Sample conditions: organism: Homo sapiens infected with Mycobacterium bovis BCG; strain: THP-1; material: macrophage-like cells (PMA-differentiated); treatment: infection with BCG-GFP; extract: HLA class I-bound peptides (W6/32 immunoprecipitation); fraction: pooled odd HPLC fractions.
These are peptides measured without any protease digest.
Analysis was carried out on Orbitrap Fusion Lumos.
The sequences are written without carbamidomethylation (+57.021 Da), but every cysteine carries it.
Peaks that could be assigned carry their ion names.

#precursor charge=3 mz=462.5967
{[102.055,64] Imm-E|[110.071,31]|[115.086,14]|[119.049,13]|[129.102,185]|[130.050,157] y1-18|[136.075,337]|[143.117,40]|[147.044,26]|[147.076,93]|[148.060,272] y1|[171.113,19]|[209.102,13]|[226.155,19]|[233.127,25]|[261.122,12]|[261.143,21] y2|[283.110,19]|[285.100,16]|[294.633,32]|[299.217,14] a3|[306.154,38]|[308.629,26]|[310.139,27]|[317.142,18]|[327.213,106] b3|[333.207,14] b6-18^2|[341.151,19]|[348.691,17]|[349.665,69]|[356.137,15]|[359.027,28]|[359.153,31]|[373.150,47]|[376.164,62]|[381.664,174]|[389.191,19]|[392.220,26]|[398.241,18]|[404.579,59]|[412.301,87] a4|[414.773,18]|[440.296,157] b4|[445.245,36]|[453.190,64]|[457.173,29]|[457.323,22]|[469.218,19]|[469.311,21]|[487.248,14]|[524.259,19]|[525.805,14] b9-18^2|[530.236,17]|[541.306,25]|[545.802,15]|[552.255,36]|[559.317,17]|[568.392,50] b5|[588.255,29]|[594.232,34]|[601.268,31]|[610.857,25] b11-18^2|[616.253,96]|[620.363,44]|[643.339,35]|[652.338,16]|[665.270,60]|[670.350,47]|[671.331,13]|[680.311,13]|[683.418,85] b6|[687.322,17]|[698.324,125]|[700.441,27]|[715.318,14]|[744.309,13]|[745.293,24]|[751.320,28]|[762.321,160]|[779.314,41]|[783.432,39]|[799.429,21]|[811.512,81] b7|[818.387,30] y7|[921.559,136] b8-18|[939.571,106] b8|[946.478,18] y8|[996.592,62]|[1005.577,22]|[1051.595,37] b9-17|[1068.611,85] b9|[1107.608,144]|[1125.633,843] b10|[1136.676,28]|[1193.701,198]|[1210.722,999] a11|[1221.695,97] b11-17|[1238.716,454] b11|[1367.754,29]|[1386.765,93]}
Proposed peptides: {"RVAIKDKQEGIE": "99%"}
Mods: none; Elemental formula: C59H104N18O20; Calculated monoisotopic mass: 1384.7674 Da; Matched intensity: 53%; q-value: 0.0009; Source protein: DNA-directed RNA polymerase II subunit RPB11-a (POLR2J, P52435); Residues: 106-117; Precursor neutral mass: 1384.768 Da